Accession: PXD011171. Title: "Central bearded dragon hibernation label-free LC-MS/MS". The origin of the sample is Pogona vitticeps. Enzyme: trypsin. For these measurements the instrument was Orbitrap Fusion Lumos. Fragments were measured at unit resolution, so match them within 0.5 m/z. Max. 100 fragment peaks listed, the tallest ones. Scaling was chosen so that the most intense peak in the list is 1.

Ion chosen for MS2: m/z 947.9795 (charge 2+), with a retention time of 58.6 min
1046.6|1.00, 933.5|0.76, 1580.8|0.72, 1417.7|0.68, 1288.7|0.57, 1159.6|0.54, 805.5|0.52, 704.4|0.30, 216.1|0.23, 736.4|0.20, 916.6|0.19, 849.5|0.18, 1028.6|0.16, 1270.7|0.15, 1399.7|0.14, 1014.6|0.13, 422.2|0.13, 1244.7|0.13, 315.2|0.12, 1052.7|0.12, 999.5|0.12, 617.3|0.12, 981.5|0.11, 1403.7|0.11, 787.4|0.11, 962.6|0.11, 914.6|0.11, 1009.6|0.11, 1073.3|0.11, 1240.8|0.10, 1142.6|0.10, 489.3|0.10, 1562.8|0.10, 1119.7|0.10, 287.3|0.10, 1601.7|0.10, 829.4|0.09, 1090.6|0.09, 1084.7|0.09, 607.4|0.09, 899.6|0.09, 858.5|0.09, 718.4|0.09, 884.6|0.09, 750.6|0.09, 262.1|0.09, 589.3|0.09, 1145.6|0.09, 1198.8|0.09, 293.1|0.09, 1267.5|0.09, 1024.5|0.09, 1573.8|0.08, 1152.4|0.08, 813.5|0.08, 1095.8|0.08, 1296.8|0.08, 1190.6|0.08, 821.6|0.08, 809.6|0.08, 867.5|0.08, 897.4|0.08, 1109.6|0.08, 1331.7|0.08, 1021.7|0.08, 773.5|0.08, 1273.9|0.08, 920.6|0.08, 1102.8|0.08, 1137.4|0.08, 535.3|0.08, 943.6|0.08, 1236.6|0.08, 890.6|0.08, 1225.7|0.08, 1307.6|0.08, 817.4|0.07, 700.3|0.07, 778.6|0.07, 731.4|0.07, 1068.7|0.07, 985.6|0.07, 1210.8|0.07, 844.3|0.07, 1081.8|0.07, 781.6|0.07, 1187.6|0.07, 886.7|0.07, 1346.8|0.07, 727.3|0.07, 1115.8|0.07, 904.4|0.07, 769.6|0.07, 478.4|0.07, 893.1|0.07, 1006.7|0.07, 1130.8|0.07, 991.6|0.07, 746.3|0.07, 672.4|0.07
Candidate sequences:
  SGAVYEEILQTSQNISR: secure
Modified residues: none | Molecular formula: C80H131N23O30 | Calculated mass: 1893.9432 Da | Error: +0.6 ppm | Backbone bonds with an ion: 13 of 16 | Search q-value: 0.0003 | Source protein: Protein bassoon isoform X1 (BSN, A0ABM5FKL8) | Location: 1213-1229 | Species: Pogona vitticeps | Precursor neutral mass: 1893.944 Da
Interpreted peaks: y2 262.1; y4 489.3; y5 617.3; y6 704.4; y7 805.5; y8 933.5; y9 1046.6; y10 1159.6; y11 1288.7; y12 1417.7; y13 1580.8; y16^2+ 904.4; b3 216.1; b4 315.2; b5 478.4; b6 607.4; b7 736.4; b8 849.5; b9 962.6; b10 1090.6; y7-18 787.4; y11-18 1270.7; y12-18 1399.7; y13-18 1562.8; b6-18 589.3; b7-18 718.4; a4 287.3